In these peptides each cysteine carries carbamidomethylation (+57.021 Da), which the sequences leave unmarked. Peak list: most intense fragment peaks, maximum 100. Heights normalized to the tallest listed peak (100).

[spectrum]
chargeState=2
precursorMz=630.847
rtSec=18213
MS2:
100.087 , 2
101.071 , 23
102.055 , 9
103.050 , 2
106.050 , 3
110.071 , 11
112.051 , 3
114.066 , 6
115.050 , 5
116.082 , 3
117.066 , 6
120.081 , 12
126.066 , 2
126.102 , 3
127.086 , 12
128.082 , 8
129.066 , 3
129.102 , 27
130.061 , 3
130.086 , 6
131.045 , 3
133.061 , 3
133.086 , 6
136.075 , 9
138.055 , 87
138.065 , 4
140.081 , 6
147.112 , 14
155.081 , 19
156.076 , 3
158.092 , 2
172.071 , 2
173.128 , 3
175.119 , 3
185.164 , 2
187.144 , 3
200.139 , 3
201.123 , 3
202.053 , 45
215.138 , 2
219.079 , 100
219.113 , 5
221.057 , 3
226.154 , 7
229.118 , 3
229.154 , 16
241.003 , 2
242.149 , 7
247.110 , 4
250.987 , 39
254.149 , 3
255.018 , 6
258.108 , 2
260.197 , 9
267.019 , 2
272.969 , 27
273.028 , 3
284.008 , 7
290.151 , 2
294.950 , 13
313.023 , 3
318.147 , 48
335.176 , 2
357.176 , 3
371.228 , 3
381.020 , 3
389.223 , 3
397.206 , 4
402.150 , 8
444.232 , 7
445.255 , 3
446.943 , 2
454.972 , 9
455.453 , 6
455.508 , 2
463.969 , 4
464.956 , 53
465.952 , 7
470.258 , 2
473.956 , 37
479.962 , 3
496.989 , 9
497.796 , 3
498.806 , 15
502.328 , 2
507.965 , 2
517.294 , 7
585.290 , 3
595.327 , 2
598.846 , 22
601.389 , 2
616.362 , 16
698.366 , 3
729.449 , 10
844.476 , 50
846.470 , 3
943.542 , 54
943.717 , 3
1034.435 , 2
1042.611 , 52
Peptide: AM(ox)VVDIVQELK
Certainty: secure, 99%
PTMs: oxidation on M2
Molecular formula: C55H97N13O18S
Matched intensity: 43%
From protein: Pyridoxal kinase (PDXK, O00764)
Protein's organism: Homo sapiens
What each peak is:
  219.079 b2
  943.542 y8
  1042.611 y9
  844.476 y7
  318.147 b3
  129.102 y1-H2O
  101.071 Q immonium
  598.846 parent-CH4SO^2
  155.081 b2-CH4SO
  616.362 y5
  147.112 y1
  729.449 y6
  260.197 y2
  102.055 E immonium
  517.294 y4
  130.086 y1-NH3
  254.149 b3-CH4SO
  371.228 y3-H2O
  357.176 VQE internal
  290.151 a3
  595.327 y10^2
  470.258 IVQE internal

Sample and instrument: Sample source (organism): Homo sapiens. Sample details: extract: multidrug inhibitor bead kinase enrichment; method: 2 m monolithic silica-C18 column, Q Exactive. The fragmentation method was HCD.